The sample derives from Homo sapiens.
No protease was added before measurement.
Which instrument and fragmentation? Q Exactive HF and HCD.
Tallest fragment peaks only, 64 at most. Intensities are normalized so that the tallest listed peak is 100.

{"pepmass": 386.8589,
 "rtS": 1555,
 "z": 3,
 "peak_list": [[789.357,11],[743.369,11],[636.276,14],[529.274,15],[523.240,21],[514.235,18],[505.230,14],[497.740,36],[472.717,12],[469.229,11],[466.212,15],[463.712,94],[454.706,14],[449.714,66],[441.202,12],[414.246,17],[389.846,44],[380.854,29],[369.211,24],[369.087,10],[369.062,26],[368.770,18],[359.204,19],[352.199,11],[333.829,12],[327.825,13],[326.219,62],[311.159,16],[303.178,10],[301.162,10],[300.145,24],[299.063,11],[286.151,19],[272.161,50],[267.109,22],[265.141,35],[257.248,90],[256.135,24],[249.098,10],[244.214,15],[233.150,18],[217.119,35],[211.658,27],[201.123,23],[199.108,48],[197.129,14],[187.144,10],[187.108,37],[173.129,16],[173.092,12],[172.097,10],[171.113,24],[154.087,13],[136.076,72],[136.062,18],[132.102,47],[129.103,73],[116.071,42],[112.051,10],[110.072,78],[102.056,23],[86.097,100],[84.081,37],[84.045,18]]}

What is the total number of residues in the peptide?
A total of 9 residues.

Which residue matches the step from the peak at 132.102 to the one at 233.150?
A gap of 101.048 fits threonine (T), residue mass 101.048.

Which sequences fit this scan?
REKDMEHTL (almost certain, 99%)

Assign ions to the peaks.
132.102 y_1 +L, 233.150 y_2 +T, 286.151 b_2 +RE, 414.246 b_3 +K, 529.274 b_4 +D, 265.141 b_4 2+, 789.357 b_6 +ME, 463.712 b_7 2+ +H, 514.235 b_8 2+ +T, 352.199 y_3-H2O, 256.135 b_4-H2O 2+, 454.706 b_7-H2O 2+, 505.230 b_8-H2O 2+, 380.854 p-H2O 3+, 84.045 imm E-H2O, 84.081 imm K-NH3, 86.097 imm L/I, 102.056 imm E, 110.072 imm H

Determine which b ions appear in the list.
b2, b3, b4, b6, b7 and b8.